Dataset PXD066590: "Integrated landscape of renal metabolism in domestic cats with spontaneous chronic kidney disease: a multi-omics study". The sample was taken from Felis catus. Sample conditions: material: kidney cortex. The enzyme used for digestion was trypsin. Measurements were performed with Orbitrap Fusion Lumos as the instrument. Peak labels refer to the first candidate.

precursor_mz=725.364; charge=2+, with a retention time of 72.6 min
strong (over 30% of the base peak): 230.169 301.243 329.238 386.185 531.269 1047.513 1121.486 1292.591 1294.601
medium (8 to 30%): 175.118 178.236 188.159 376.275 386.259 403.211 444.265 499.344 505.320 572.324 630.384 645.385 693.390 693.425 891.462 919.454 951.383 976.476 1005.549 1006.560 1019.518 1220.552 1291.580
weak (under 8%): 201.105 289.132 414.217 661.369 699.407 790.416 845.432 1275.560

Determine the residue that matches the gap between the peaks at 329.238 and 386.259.
Taking the difference yields 57.021, in agreement with glycine (G), residue mass 57.021.

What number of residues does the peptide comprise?
The peptide is 11 residues long.

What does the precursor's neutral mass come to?
Using (m/z − 1.00728) × 2, the mass is 1448.713 Da.

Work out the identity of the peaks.
- 175.118: y1
- 230.169: intact tag
- 289.132: y2-NH3
- 301.243: a1
- 329.238: b1
- 386.185: y3-NH3
- 386.259: b2
- 403.211: y3
- 499.344: b3
- 531.269: y5
- 630.384: b4
- 790.416: b5
- 891.462: a6
- 919.454: b6
- 951.383: y8
- 976.476: b7
- 1019.518: a8
- 1047.513: b8
- 1121.486: y10

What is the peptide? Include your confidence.
* (+229.16)-VGLMC(+57.02)EGAPMR (confidence 99%)